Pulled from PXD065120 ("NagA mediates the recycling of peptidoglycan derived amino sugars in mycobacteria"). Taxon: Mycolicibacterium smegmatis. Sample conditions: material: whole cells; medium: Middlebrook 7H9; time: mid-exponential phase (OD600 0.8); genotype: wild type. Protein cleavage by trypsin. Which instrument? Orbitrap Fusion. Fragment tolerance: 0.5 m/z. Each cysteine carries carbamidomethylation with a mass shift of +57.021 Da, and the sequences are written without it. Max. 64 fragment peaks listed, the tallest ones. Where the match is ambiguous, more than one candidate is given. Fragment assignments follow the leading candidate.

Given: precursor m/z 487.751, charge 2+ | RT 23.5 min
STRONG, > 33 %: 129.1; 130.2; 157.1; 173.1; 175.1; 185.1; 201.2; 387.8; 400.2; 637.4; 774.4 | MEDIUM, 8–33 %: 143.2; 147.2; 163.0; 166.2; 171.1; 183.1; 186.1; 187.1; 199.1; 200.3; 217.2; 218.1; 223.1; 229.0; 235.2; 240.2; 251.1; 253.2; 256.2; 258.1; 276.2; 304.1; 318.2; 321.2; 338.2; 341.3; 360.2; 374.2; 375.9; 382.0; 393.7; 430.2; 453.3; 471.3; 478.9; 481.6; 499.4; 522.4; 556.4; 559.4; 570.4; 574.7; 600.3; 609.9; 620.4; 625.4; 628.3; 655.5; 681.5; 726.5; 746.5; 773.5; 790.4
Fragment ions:
129.1,y1-18
147.2,y1
173.1,a2
183.1,b2-18
201.2,b2
258.1,y2-18
276.2,y2
338.2,b3
387.8,y6(2+)
453.3,b4
478.9,p-18(2+)
522.4,y4
600.3,b5
637.4,y5
774.4,y6
Hits:
1. TVHDFVEK | 0.99
Modified residues: none | Monoisotopic mass: 973.4869 Da | Bonds covered: 6 of 7 | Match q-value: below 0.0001 | Source protein: Acyl-CoA dehydrogenase FadE3 (fadE3, I7FI16) | Organism: Mycolicibacterium smegmatis | Residues the ladder does not order: T1-V2